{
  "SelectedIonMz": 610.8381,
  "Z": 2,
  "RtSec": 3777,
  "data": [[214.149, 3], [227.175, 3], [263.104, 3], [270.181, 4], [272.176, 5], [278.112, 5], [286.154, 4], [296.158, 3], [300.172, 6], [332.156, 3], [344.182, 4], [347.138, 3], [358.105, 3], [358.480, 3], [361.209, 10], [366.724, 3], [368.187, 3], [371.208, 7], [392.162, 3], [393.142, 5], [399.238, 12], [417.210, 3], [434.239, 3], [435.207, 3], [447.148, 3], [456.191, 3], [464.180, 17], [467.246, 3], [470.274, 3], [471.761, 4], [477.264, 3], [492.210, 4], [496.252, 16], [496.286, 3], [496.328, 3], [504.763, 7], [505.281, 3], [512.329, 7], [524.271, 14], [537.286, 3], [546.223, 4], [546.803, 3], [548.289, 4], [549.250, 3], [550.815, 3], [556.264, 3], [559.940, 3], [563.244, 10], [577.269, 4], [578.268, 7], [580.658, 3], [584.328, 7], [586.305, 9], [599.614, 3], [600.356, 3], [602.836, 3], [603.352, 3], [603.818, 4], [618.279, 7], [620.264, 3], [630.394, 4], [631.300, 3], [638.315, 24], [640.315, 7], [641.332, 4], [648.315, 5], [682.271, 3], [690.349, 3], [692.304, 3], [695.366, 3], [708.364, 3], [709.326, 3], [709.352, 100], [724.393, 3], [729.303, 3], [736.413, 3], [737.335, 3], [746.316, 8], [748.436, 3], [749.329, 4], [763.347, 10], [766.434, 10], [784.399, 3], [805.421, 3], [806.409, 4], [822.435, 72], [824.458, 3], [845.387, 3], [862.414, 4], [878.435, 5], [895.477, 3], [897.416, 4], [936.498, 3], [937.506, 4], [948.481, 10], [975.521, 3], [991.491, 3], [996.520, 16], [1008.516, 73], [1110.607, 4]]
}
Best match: LVWLANYDVK
Chance of being right: 0.50
Other contenders: LVWIANYDVK 0.50
Precursor neutral mass: 1219.662 Da
Peaks accounted for, taking the likeliest candidate: {"709.352": "y6", "1008.516": "y8", "822.435": "y7", "638.315": "y5", "464.180": "internal-ANYD", "496.252": "y8-NH3++", "524.271": "y4", "399.238": "b3", "361.209": "y3", "371.208": "internal-WLA", "504.763": "y8++", "512.329": "b4", "300.172": "internal-WL", "272.176": "internal-WL-CO", "393.142": "internal-NYD", "278.112": "internal-NY", "492.210": "internal-NYDV", "344.182": "y3-NH3", "286.154": "internal-VW", "470.274": "internal-VWLA", "991.491": "y8-NH3"}

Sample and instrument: The sample was sourced from Adineta vaga. Sample details: material: whole animal soluble protein extract. The protein sample was treated with trypsin for digestion. Measured on timsTOF Pro.